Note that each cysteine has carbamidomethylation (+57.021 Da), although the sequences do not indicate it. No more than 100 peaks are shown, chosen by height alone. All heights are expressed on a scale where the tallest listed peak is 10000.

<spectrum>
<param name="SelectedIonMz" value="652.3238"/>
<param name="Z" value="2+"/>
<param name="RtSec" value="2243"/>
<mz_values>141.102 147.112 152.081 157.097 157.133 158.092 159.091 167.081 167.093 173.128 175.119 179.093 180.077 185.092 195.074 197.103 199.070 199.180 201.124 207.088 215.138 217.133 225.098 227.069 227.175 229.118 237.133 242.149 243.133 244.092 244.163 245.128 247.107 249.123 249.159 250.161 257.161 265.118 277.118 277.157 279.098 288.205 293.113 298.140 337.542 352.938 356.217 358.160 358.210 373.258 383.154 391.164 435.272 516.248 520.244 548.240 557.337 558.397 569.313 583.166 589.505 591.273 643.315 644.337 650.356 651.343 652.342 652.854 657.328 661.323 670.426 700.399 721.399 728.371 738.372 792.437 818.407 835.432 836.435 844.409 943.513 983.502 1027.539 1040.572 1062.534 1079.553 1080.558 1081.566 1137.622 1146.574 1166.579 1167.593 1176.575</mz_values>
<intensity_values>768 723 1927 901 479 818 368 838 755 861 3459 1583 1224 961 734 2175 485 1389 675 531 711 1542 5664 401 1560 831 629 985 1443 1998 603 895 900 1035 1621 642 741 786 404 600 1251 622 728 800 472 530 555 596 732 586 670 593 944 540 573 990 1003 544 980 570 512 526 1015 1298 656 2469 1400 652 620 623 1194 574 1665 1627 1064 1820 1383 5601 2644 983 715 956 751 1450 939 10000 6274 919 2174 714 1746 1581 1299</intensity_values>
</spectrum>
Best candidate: HSPFPSSEFLR [near certain]
Mods: none
Theoretical neutral mass: 1302.6357 Da
Mass error: -2.0 ppm
Bond coverage: 7 of 10
Observed mass: 1302.633 Da
Order not fixed by the main ion series: P3-F4, S6-E8
Interpreted peaks:
175.119,y1 +R
288.205,y2 +L
435.272,y3 +F
738.372,y6 +SSE
835.432,y7 +P
1079.553,y9 +PF
1166.579,y10 +S
225.098,b2 +HS
158.092,y1-NH3
818.407,y7-NH3
1062.534,y9-NH3
207.088,b2-H2O
197.103,a2
643.315,prec-H2O^2+
516.248,PFPSS internal
661.323,PSSEFL internal
836.435,y7 M+1
1080.558,y9 M+1
1081.566,y9 M+2
1167.593,y10 M+1

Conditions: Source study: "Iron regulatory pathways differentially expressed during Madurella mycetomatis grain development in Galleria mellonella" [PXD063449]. This one is from Madurella mycetomatis. Experimental condition: strain: MM55; material: mycelia; treatment: iron limitation; time: 7 days; medium: iron-deplete yeast nitrogen base with glucose and glutamine, pH 6.5; extract: SDS lysate, FASP tryptic digest. The proteins had been digested by trypsin. Spectra were acquired by HCD fragmentation; the instrument was Q Exactive.